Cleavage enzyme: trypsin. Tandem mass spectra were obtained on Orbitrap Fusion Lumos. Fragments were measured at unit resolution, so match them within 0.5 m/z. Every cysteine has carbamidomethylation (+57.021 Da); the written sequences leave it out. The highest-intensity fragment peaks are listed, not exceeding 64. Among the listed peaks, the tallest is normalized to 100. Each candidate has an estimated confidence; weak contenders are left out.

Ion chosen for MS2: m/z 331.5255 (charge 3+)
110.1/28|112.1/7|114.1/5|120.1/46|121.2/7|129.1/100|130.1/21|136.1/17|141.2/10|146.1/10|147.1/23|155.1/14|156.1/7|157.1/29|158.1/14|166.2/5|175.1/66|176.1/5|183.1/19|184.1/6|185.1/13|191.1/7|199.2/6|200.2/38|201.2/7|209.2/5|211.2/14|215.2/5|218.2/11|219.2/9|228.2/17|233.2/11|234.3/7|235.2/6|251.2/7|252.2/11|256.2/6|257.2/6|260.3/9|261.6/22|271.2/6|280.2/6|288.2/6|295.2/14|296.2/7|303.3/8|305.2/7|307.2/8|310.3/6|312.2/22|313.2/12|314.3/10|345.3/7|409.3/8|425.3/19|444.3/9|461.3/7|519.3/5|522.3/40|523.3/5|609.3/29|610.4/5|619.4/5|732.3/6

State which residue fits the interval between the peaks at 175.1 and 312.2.
The two peaks differ by 137.1; this matches histidine (H), residue mass 137.1.

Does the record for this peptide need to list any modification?
No modifications to list.

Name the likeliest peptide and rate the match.
GVNLSPLHR (99%)

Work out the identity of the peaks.
129.1 a2; 175.1 y1; 522.3 y4; 609.3 y5; 157.1 b2 or y1-H2O; 110.1 immonium H; 312.2 y2; 261.6 y4²⁺; 425.3 y3; 305.2 y5²⁺; 271.2 b3; 523.3 y4 13C; 610.4 y5 13C

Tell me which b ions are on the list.
b3.

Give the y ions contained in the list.
y1, y2, y3, y4 and y5.

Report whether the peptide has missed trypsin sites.
Missed cleavages: none.

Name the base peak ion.
Identity of m/z 129.1: a2 - the first 2 residues (GV), charge 1+, minus CO.